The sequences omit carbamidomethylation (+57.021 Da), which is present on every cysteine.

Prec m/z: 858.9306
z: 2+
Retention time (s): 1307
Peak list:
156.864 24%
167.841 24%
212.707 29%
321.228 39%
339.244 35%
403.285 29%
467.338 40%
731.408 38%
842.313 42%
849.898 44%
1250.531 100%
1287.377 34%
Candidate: KPLKPCCACPETKK
Estimated confidence: tentative
Fragment annotation: 1250.531: y10; 339.244: b3; 467.338: b4; 321.228: b3-H2O

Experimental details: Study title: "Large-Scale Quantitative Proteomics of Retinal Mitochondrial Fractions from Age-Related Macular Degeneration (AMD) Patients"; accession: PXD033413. The sample analysed here came from Homo sapiens. Sample conditions: material: retinal pigment epithelium, organelle-enriched fraction; clinical group: early AMD (Minnesota Grading System stage 2). Peptides were produced with trypsin as the protease. Acquisition was done on Orbitrap Fusion Lumos.